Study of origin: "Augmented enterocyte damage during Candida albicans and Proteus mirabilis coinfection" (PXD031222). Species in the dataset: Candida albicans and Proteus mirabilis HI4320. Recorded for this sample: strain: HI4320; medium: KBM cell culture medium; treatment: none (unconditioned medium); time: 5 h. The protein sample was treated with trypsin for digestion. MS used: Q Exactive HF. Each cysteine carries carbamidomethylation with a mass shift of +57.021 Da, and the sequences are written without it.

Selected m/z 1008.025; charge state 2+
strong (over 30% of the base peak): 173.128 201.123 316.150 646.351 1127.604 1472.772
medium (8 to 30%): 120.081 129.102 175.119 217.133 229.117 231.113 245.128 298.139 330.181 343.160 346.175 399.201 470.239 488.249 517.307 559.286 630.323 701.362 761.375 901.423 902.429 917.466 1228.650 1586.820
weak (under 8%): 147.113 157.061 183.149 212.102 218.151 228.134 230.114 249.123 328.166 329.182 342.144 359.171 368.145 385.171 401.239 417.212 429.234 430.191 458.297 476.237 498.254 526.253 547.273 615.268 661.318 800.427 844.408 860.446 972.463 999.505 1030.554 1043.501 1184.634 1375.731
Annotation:
immonium F	120.081
a2	173.128
y1	175.119
b2	201.123
internal-NP	212.102
internal-PF-CO	217.133
internal-IN	228.134
internal-LD	229.117
internal-TQ	230.114
internal-FT-H2O	231.113
internal-PF	245.128
internal-FT	249.123
b3-H2O	298.139
b3	316.150
internal-PFT-H2O	328.166
internal-DIN	343.160
internal-PFT	346.175
internal-NPF	359.171
a4	401.239
b4	429.234
y4	517.307
b5-NH3	526.253
y5	646.351
y6	761.375
y7	860.446
y8	917.466
precursor-NH3++	999.505
y9	1030.554
y10	1127.604
y11	1228.650
y12	1375.731
y13	1472.772
y14	1586.820
Top hit: SLDINPFTPIGVDETQIR
P(correct): 99%
Mods: none
Elemental formula: C89H143N23O30
Intensity explained: 72%
Cleavages seen: 14 of 17
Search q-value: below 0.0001
Protein's organism: Proteus mirabilis
Order not shown by the fragments: S1-L2, T15-I17